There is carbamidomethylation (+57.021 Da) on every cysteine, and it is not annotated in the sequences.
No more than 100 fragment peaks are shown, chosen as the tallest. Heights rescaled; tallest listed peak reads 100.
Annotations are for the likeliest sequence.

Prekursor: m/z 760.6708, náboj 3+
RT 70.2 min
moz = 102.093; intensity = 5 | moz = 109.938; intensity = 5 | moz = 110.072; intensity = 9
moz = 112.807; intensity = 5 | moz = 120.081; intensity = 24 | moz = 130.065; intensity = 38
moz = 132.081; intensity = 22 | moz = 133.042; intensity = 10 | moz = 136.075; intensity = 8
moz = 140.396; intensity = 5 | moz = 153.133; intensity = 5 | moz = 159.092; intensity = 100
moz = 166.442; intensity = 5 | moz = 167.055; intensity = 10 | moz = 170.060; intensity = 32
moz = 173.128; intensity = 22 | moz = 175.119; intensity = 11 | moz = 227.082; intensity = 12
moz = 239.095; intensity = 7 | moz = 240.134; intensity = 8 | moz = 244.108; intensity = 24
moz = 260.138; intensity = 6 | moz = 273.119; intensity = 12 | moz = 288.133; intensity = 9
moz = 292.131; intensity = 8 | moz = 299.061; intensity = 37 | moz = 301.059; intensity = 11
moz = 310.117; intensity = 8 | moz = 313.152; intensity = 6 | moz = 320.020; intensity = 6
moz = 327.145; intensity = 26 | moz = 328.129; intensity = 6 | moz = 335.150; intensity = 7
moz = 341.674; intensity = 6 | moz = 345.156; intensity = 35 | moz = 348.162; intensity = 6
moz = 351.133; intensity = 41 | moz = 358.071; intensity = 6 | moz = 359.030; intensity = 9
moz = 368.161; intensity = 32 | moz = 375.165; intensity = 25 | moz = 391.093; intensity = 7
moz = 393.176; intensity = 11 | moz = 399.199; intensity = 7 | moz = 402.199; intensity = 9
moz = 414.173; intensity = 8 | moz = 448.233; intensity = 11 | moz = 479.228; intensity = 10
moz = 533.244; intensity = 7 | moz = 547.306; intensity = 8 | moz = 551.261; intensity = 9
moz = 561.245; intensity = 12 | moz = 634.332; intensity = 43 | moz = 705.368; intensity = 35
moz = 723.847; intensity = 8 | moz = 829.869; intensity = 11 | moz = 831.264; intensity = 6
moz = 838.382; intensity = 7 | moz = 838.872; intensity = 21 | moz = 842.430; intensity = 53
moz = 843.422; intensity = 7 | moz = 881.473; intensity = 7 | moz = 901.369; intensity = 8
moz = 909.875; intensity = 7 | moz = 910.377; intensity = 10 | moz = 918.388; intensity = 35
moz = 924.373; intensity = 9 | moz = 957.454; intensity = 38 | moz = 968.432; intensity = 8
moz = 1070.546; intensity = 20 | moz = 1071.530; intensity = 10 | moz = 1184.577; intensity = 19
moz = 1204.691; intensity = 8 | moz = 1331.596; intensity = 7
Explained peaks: y1 +R 175.119, y2 +C 335.150, y3 +I 448.233, y4 +V 547.306, y5 +S 634.332, y6 +A 705.368, y7 +H 842.430, y8 +D 957.454, y8++ 479.228, y9 +I 1070.546, y10 +N 1184.577, y14++ 838.382, y15++ +C 918.388, b2 +WG 244.108, b3 +T 345.156, y14-NH3++ 829.869, y15-NH3++ 909.875, b3-H2O 327.145, CDD internal 391.093, immonium H 110.072, immonium F 120.081, immonium C(cam) 133.042, immonium W 159.092, y15-NH3++ 13C 910.377
Peptide call: WGTVCDDNFNIDHASVICR picked at isotope +1 [fairly confident, 90%]
Molecular formula: C96H143N29O32S2
Backbone bonds with an ion: 14 of 18
Source protein: Scavenger receptor cysteine-rich type 1 protein M130 (CD163, Q86VB7)
Protein's organism: Homo sapiens
Order not fixed by the main ion series: W1-G2, D6-F9

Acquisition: Derived from Homo sapiens. Sample conditions: material: cerebrospinal fluid; method: label-free nanoLC-MS/MS, Q Exactive DDA Top12. The data were collected using HCD fragmentation.